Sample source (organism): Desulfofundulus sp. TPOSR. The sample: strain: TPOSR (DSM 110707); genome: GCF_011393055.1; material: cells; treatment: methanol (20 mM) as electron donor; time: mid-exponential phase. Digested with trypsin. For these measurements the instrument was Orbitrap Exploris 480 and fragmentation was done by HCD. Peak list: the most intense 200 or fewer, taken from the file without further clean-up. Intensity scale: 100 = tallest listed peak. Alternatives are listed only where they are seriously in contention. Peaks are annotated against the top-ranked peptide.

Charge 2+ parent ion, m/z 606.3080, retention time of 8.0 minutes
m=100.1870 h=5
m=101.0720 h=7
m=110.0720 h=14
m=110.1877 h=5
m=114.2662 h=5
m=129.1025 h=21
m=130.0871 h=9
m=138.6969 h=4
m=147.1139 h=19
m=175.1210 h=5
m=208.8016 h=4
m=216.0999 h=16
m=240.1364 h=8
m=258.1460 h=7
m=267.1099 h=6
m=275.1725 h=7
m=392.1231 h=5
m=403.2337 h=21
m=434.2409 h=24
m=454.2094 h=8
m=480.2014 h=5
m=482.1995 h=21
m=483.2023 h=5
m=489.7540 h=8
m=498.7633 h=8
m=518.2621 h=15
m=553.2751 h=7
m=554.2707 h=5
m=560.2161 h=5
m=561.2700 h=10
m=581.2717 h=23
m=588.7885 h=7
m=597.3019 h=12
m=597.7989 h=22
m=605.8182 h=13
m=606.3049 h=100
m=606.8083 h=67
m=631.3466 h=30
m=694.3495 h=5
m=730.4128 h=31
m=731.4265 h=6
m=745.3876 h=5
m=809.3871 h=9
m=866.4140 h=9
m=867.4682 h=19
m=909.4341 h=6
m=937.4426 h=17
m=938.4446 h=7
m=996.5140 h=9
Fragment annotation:
m/z 147.1139: y1
m/z 275.1725: y2
m/z 403.2337: y4
m/z 518.2621: y5
m/z 631.3466: y6
m/z 730.4128: y7
m/z 867.4682: y8
m/z 434.2409: y8++
m/z 996.5140: y9
m/z 498.7633: y9++
m/z 216.0999: b2
m/z 482.1995: b4
m/z 581.2717: b5
m/z 694.3495: b6
m/z 809.3871: b7
m/z 866.4140: b8
m/z 937.4426: b9
m/z 129.1025: y1-H2O
m/z 130.0871: y1-NH3
m/z 258.1460: y2-NH3
m/z 489.7540: y9-H2O++
m/z 454.2094: a4
m/z 553.2751: a5
m/z 597.3019: prec-H2O++
m/z 597.7989: prec-NH3++
m/z 606.3049: prec++
m/z 267.1099: internal EH
m/z 101.0720: imm. Q
m/z 110.0720: imm. H
m/z 483.2023: b4 isotope
m/z 606.8083: prec++ isotope
m/z 938.4446: b9 isotope
Interpretation: TNEHVIDGAQK [very high, 99%]
Calculated monoisotopic mass: 1210.5942 Da; Mass error: +6.0 ppm; Explained intensity: 85%; Bond coverage: 9 of 10; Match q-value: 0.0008; From protein: Do/DeqQ family serine protease (SAMN02745219_03434, A0A1M6MHR5); Position in protein: 125-135; Order taken from the database: T1-N2